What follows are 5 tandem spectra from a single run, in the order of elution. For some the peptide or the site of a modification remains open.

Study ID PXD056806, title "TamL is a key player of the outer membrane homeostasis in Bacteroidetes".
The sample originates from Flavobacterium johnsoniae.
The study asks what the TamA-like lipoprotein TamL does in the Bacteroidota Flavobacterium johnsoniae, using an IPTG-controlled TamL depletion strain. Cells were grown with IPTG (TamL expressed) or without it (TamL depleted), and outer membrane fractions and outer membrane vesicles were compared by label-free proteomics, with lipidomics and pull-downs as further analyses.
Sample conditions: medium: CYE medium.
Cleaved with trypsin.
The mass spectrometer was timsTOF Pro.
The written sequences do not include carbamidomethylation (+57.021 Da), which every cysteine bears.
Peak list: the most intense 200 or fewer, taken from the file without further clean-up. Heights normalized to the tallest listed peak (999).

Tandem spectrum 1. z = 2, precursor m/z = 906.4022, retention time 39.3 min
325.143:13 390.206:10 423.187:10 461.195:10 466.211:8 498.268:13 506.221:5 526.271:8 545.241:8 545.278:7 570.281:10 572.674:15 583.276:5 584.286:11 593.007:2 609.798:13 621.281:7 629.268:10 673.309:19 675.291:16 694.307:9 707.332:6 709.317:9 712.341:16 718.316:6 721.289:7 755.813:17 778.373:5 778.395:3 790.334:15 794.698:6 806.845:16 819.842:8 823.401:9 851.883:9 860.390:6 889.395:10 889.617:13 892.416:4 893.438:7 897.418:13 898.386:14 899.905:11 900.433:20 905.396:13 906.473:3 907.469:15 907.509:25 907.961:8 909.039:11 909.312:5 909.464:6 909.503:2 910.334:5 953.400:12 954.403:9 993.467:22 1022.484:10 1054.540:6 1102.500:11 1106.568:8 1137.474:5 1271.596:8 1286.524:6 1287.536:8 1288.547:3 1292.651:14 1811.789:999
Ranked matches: {"LSTSHGEFYDSYYSR": 0.60}
Fragment assignments: 498.268 is a5 | 526.271 is b5 | 583.276 is b6 | 694.307 is b12++ | 755.813 is y12++ | 790.334 is y6 | 953.400 is y7 | 954.403 is y7 M+1 | 1137.474 is b10 | 1286.524 is y10 | 1287.536 is y10 M+1 | 1288.547 is y10 M+2 | 1811.789 is precursor

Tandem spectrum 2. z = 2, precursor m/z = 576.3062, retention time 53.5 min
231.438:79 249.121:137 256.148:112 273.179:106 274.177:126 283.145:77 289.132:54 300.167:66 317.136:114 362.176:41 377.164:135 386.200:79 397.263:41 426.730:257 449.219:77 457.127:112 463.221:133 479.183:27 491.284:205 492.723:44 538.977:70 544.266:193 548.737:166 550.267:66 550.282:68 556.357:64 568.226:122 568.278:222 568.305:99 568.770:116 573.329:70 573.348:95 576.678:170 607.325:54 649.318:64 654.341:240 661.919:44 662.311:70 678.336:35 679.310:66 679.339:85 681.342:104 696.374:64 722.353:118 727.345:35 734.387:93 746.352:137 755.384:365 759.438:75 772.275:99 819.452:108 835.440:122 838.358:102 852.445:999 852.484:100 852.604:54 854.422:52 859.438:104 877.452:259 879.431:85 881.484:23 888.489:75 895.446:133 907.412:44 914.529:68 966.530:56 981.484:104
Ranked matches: {"WLPTYTVSGK": 0.90}
Elemental formula: C55H82N12O15
Precursor mass error: -3.8 ppm
Fragment assignments: 300.167 is b2 | 426.730 is y8++ | 491.284 is y5 | 649.318 is PTYTVS internal | 654.341 is y6 | 755.384 is y7 | 852.445 is y8

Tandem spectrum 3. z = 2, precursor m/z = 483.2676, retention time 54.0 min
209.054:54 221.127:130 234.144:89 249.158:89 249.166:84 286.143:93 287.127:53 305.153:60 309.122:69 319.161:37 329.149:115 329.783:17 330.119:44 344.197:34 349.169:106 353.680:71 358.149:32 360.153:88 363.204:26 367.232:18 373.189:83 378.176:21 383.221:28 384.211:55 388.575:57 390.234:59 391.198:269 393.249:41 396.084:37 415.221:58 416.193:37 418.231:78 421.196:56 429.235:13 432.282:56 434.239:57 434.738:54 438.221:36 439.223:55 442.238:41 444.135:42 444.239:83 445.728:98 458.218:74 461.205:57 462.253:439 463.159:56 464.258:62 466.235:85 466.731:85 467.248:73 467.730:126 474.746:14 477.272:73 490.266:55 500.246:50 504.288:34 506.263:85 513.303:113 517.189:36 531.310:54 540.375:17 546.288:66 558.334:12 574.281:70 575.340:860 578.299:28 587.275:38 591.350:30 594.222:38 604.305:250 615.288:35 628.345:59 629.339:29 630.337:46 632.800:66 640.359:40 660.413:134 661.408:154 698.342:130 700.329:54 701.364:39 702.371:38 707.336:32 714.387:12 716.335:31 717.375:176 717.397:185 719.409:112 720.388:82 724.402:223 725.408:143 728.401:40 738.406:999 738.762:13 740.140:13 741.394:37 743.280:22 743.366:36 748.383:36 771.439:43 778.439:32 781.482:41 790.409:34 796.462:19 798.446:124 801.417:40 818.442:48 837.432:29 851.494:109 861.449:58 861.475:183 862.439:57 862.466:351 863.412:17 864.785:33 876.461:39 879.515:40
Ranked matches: {"NLYLLDSK": 0.99}
Elemental formula: C44H72N10O14
Precursor mass error: -2.4 ppm
Fragment assignments: 234.144 is y2 | 349.169 is y3 | 363.204 is a3 | 373.189 is b3-H2O | 391.198 is b3 | 429.235 is LLDS internal | 444.239 is y4-H2O | 462.253 is y4 | 504.288 is b4 | 575.340 is y5 | 714.387 is b6-H2O | 720.388 is y6-H2O | 738.406 is y6 | 801.417 is b7-H2O | 851.494 is y7

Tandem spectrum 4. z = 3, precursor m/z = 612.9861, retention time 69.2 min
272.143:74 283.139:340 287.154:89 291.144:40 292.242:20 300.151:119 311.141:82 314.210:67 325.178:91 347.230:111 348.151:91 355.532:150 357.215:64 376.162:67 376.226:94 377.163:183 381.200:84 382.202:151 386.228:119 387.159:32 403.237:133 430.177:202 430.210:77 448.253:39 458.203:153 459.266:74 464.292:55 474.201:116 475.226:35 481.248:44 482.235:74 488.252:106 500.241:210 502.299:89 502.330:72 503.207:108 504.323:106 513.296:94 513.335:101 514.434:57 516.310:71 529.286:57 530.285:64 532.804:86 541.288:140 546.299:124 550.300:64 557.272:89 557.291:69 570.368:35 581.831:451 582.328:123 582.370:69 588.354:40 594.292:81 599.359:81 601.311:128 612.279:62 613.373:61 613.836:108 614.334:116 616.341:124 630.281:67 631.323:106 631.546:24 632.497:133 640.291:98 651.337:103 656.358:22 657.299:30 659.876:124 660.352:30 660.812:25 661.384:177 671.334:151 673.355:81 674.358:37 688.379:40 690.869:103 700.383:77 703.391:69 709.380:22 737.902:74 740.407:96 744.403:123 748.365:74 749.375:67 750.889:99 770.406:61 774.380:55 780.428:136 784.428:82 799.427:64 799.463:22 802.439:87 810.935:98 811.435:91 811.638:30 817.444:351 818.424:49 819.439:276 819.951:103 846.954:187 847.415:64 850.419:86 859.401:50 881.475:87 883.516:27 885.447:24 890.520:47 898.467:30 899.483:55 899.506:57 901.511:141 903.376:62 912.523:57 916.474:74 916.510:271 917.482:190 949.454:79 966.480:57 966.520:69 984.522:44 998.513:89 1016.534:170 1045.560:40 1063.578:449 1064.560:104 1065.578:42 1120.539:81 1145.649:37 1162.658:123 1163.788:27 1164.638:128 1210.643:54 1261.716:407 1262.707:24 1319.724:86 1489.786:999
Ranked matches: {"EAFGNGVVFVAENLKDK": 0.90}
Elemental formula: C83H129N21O26
Precursor mass error: -2.9 ppm
Fragment assignments: 348.151 is b3 | 357.215 is LKD internal | 376.162 is FGNG internal | 403.237 is GVVF internal | 546.299 is y15+++ | 581.831 is y10++ | 582.328 is y10++ M+1 | 599.359 is y5-H2O | 657.299 is b7-H2O | 659.876 is y12++ | 774.380 is b8 | 799.427 is y7-H2O | 817.444 is y7 | 899.483 is y8-NH3 | 916.510 is y8 | 1045.560 is y9-H2O | 1063.578 is y9 | 1162.658 is y10 | 1261.716 is y11 | 1489.786 is y14

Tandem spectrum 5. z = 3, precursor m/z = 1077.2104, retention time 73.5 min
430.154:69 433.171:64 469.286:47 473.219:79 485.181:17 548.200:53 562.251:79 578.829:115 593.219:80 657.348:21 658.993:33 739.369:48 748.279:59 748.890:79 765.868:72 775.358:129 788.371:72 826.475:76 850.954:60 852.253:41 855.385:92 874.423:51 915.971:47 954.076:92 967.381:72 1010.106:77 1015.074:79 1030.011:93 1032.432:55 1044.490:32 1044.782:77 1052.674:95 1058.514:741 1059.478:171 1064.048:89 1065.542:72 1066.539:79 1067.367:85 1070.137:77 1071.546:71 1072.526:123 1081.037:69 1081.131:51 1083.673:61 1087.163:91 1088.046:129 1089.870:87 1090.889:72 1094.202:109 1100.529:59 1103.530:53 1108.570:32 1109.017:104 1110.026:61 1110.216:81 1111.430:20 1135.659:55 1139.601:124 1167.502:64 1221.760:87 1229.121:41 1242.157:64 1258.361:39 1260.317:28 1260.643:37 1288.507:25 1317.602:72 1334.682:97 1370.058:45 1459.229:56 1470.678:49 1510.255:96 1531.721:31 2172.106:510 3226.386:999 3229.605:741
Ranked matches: {"VVNVGKDLTTAGASASDIMNNIPSVNVDQDGK": 0.90}
Elemental formula: C134H225N39O51S
Precursor mass error: +5.0 ppm
Fragment assignments: 473.219 is IMNN internal | 562.251 is y5 | 657.348 is b14++ | 765.868 is y14++ | 775.358 is y7 | 874.423 is y8 | 915.971 is b19++ | 1030.011 is b21++ | 1058.514 is y10 | 1071.546 is precursor-NH3+++ | 1334.682 is b27++ | 1459.229 is y29++ | 2172.106 is b22 | 3229.605 is precursor